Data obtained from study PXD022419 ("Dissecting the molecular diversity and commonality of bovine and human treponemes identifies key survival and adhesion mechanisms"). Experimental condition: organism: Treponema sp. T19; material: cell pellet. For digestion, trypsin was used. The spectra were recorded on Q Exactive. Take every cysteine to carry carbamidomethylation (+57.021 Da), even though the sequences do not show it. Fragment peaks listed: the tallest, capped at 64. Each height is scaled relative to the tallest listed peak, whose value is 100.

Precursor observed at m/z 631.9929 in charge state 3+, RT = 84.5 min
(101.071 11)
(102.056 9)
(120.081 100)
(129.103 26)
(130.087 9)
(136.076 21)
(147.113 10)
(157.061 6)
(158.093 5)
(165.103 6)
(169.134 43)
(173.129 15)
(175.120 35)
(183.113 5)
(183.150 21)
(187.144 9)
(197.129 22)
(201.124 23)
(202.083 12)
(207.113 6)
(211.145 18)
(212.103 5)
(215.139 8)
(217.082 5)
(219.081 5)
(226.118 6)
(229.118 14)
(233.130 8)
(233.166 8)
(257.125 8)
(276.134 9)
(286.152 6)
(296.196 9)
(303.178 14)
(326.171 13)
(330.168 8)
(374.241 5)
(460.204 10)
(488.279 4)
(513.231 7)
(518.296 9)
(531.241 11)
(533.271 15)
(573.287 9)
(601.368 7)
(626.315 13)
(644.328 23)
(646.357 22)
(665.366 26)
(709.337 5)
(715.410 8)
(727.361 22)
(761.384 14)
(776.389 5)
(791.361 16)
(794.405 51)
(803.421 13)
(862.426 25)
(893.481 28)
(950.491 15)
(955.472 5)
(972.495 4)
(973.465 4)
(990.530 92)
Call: TDKDIAM[Oxidation]IPVEFTIER [near certain]
PTMs: oxidation on M7; Chemical formula: C83H136N20O28S; Monoisotopic mass: 1892.9554 Da; Share of listed intensity explained: 63%; Bonds covered: 11 of 15; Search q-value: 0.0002; From protein: DUF4878 domain-containing protein (HMPREF9195_01816, A0AA87TED2); Position in protein: 263-278; Measured neutral mass: 1892.957 Da; Residues whose order the peaks leave open: T1-D2, K3-D4, T13-E15
What each peak is: 120.081: immonium F, 990.530: y8, 794.405: y6, 169.134: int. PV-CO, 175.120: y1, 893.481: y7, 665.366: y5, 644.328: b6, 201.124: int. DI-CO, 727.361: b7-CH4SO, 197.129: int. PV, 183.150: int. IP-CO, 211.145: int. IP, 791.361: b7, 229.118: int. DI, 626.315: precursor-NH3+++, 326.171: int. PVE, 460.204: b4, 102.056: immonium E, 518.296: y4, 573.287: b5, 187.144: int. TI-CO, 215.139: int. TI, 286.152: y2-H2O, 219.081: int. AM[Oxidation], 776.389: y6-H2O, 217.082: b2, 158.093: y1-NH3